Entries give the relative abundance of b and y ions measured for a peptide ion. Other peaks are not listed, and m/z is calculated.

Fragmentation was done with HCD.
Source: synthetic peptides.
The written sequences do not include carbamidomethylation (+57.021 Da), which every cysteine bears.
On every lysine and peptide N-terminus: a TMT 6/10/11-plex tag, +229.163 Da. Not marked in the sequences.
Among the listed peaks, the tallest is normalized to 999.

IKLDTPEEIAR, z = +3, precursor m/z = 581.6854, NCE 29
(175.119 110) <y1>
(343.254 30) <b1>
(350.760 40) <b2++>
(357.693 10) <y6++>
(359.240 90) <y3>
(407.302 40) <b3++>
(464.815 999) <b4++>
(488.283 70) <y4>
(515.339 140) <b5++>
(628.387 160) <b7++>
(692.908 360) <b8++>
(700.901 110) <y10++>
(714.378 80) <y6>
(749.450 170) <b9++>
(784.969 160) <b10++>
(815.426 370) <y7>
(930.453 20) <y8>
(1043.537 10) <y9>

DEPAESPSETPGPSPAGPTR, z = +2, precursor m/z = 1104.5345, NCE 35
(175.119 90) <y1>
(345.197 679) <b1>
(373.219 50) <y3>
(430.241 100) <y4>
(474.240 999) <b2>
(501.278 30) <y5>
(571.292 120) <b3>
(598.331 160) <y6>
(642.330 180) <b4>
(675.836 10) <y14++>
(685.363 20) <y7>
(771.372 440) <b5>
(782.416 70) <y8>
(839.437 50) <y9>
(858.404 300) <b6>
(867.918 20) <y18++>
(936.490 430) <y10>
(955.457 10) <b7>
(1037.537 220) <y11>
(1042.489 30) <b8>
(1166.580 40) <y12>
(1171.532 140) <b9>
(1253.612 40) <y13>
(1272.579 130) <b10>
(1350.665 270) <y14>
(1426.654 30) <b12>
(1437.697 210) <y15>
(1566.740 50) <y16>
(1610.738 10) <b14>
(1637.777 30) <y17>
(1734.829 220) <y18>
(1863.872 50) <y19>

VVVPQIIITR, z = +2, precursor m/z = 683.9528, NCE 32
(175.119 400) <y1>
(276.167 50) <y2>
(329.239 809) <b1>
(428.307 589) <b2>
(502.335 50) <y4>
(527.375 889) <b3>
(752.487 330) <b5>
(840.530 999) <y7>
(865.571 280) <b6>
(939.599 440) <y8>
(978.655 220) <b7>
(1038.667 939) <y9>
(1091.739 90) <b8>
(1192.787 90) <b9>

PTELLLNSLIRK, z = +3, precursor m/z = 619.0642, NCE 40
(323.234 22) <y3++>
(376.276 695) <y1>
(379.776 65) <y4++>
(423.292 87) <y5++>
(428.271 109) <b2>
(480.314 43) <y6++>
(532.377 87) <y2>
(536.856 87) <y7++>
(557.313 760) <b3>
(593.398 109) <y8++>
(645.461 43) <y3>
(649.940 282) <y9++>
(670.397 977) <b4>
(714.461 130) <y10++>
(740.458 130) <b11++>
(758.545 43) <y4>
(764.985 174) <y11++>
(783.481 999) <b5>
(845.577 152) <y5>
(896.565 348) <b6>
(959.620 348) <y6>
(1010.608 152) <b7>
(1072.704 434) <y7>
(1097.640 130) <b8>
(1185.788 369) <y8>
(1210.724 22) <b9>
(1298.872 174) <y9>
(1323.808 65) <b10>
(1427.915 87) <y10>
(1528.962 130) <y11>

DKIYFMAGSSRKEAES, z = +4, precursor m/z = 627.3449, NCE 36
(106.050 87) <y1>
(345.197 478) <b1>
(351.731 565) <b2++>
(408.273 695) <b3++>
(489.805 912) <b4++>
(518.285 87) <y7++>
(563.339 999) <b5++>
(572.317 130) <b11+++>
(590.312 261) <y9++>
(625.831 261) <y10++>
(628.859 869) <b6++>
(664.378 478) <b7++>
(691.351 348) <y11++>
(692.889 304) <b8++>
(721.394 521) <y15+++>
(736.405 130) <b9++>
(764.885 434) <y12++>
(792.430 130) <y5>
(846.417 391) <y13++>
(902.959 130) <y14++>

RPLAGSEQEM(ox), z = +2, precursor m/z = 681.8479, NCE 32
(166.053 350) <y1>
(295.096 50) <y2>
(386.271 190) <b1>
(423.154 40) <y3>
(470.774 270) <b7++>
(534.804 460) <b8++>
(596.408 30) <b3>
(599.325 999) <b9++>
(767.288 30) <y7>
(811.499 60) <b6>
(940.541 280) <b7>
(977.424 70) <y9>
(1068.600 300) <b8>
(1197.642 260) <b9>

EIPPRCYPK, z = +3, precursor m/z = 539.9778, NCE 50
(237.168 20) <y2++>
(359.213 999) <b1>
(376.276 400) <y1>
(411.755 50) <b5++>
(472.297 769) <b2>
(473.328 480) <y2>
(525.292 10) <y6++>
(569.350 60) <b3>
(573.818 20) <y7++>
(636.392 50) <y3>
(666.402 20) <b4>
(796.422 60) <y4>
(1146.629 10) <y7>

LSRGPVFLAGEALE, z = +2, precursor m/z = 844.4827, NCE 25
(148.060 30) <y1>
(261.145 80) <y2>
(332.182 20) <y3>
(343.254 40) <b1>
(493.803 20) <b7++>
(518.246 20) <y5>
(550.345 60) <b8++>
(585.863 100) <b9++>
(589.283 30) <y6>
(614.374 40) <b10++>
(678.896 430) <b11++>
(702.367 20) <y7>
(714.414 799) <b12++>
(770.956 999) <b13++>
(839.530 40) <b6>
(849.435 20) <y8>
(986.598 30) <b7>
(1099.682 50) <b8>
(1102.578 10) <y11>
(1170.720 50) <b9>
(1345.711 30) <y13>
(1356.784 40) <b11>
(1427.821 50) <b12>

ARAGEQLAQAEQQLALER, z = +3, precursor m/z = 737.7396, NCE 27
(175.119 308) <y1>
(229.158 25) <b2++>
(264.676 12) <b3++>
(304.162 99) <y2>
(357.708 259) <b5++>
(417.246 136) <y3>
(421.738 210) <b6++>
(478.280 407) <b7++>
(488.283 247) <y4>
(513.798 679) <b8++>
(529.285 12) <y9++>
(577.828 999) <b9++>
(593.315 49) <y10++>
(601.367 173) <y5>
(613.346 542) <b10++>
(628.833 25) <y11++>
(677.867 506) <b11++>
(729.425 111) <y6>
(741.897 148) <b12++>
(805.926 173) <b13++>
(842.468 25) <b6>
(857.484 136) <y7>
(862.468 99) <b14++>
(897.987 99) <b15++>
(954.529 49) <b16++>
(955.552 37) <b7>
(986.527 111) <y8>
(1019.050 86) <b17++>
(1026.589 49) <b8>
(1057.564 136) <y9>
(1154.648 12) <b9>
(1185.622 74) <y10>
(1256.659 37) <y11>

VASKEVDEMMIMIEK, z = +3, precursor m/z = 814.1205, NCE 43
(329.239 400) <b1>
(376.276 669) <y1>
(400.276 210) <b2>
(422.786 80) <b4++>
(487.308 410) <b3>
(505.318 480) <y2>
(536.842 110) <b6++>
(594.355 999) <b7++>
(618.402 290) <y3>
(658.877 889) <b8++>
(724.397 490) <b9++>
(749.443 260) <y4>
(789.917 240) <b10++>
(844.566 20) <b4>
(846.459 60) <b11++>
(862.527 80) <y5>
(973.608 40) <b5>
(993.567 50) <y6>
(1072.677 20) <b6>
(1124.608 20) <y7>
(1187.704 60) <b7>
(1253.651 20) <y8>
(1316.746 40) <b8>
(1447.787 20) <b9>
(1578.827 10) <b10>

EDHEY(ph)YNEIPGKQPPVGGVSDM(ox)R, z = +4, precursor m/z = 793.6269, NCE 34
(175.119 50) <y1>
(306.153 80) <b3++>
(322.154 240) <y2>
(359.213 30) <b1>
(370.674 250) <b4++>
(467.227 20) <y9++>
(474.240 120) <b2>
(492.189 659) <b5++>
(515.753 210) <y10++>
(524.213 20) <y4>
(557.301 150) <y14+++>
(573.721 230) <b6++>
(594.996 10) <y15+++>
(611.299 140) <b3>
(630.742 639) <b7++>
(680.303 20) <y6>
(695.263 999) <b8++>
(737.325 80) <y7>
(740.341 80) <b4>
(751.806 90) <b9++>
(758.411 10) <y12++>
(786.922 30) <y13++>
(835.448 599) <y14++>
(891.990 30) <y15++>
(956.512 20) <y16++>
(983.371 40) <b5>
(1007.472 30) <b12++>
(1013.533 20) <y17++>
(1030.499 60) <y10>
(1071.501 40) <b13++>
(1146.434 20) <b6>
(1260.477 10) <b7>
(1389.520 30) <b8>
(1502.604 20) <b9>

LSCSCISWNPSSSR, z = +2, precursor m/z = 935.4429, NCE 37
(175.119 659) <y1>
(262.151 180) <y2>
(343.254 999) <b1>
(349.183 180) <y3>
(430.286 450) <b2>
(436.215 70) <y4>
(533.268 979) <y5>
(590.317 310) <b3>
(647.311 350) <y6>
(677.349 300) <b4>
(764.319 20) <y13++>
(833.390 290) <y7>
(837.380 869) <b5>
(920.422 679) <y8>
(950.464 569) <b6>
(1033.506 250) <y9>
(1037.496 779) <b7>
(1193.537 230) <y10>
(1223.575 170) <b8>
(1280.569 330) <y11>
(1337.618 470) <b9>
(1440.599 260) <y12>
(1527.631 699) <y13>
(1695.767 120) <b13>